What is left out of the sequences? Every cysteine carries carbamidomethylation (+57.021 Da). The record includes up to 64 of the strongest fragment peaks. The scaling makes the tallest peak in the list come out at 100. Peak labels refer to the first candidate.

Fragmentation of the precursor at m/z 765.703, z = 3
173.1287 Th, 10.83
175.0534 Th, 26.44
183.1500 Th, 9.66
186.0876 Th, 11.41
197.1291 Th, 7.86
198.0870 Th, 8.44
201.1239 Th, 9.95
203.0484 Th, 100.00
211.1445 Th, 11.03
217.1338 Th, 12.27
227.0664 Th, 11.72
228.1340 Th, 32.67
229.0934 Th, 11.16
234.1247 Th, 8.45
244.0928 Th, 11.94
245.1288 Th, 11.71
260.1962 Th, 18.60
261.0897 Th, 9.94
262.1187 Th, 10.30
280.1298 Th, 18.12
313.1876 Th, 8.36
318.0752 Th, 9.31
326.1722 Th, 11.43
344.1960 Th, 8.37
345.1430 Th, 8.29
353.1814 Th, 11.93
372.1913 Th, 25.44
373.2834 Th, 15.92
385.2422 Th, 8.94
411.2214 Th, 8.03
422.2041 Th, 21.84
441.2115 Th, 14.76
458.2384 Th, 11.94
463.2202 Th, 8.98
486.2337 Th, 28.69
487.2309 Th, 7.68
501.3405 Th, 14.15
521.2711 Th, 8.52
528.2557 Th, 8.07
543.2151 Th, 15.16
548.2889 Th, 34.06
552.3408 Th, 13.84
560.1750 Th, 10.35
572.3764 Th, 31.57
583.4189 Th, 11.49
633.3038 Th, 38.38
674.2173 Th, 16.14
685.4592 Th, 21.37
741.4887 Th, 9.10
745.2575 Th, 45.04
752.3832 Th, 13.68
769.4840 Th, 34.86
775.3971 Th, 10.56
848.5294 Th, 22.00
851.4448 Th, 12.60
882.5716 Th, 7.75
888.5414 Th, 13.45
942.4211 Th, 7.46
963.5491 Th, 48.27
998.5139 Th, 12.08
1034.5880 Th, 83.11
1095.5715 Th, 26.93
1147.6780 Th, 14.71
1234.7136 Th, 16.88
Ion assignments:
y2 260.1962
y3 373.2834
y4 501.3405
y5 572.3764
y6 685.4592
y7 848.5294
y8 963.5491
y9 1034.5880
y10 1147.6780
y11 1234.7136
b1 203.0484
b2 318.0752
b4 560.1750
b5 674.2173
b6 745.2575
a1 175.0534
int(SI-CO) 173.1287
int(NA) 186.0876
int(SI) 201.1239
int(NN) 229.0934
int(DQ) 244.0928
int(LAQ) 313.1876
int(IADY) 463.2202
Peptide: (ac)-CDQNNASTQSIADYLAQLLK
Assignment confidence: 0.99
PTMs: acetylation on the N-terminus
Formula: C96H155N27O36S
Calculated mass: 2294.0849 Da
Cleavages seen: 15 of 19
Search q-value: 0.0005
Taxon: Psylliodes chrysocephalus
Neutral mass: 2294.087 Da

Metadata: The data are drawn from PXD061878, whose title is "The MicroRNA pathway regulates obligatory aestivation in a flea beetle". The sample was prepared from Psylliodes chrysocephalus. Experimental condition: material: whole body, adult females (pool of 4). The peptides come from proteins digested with trypsin. Instrument: Q Exactive; fragmentation: HCD.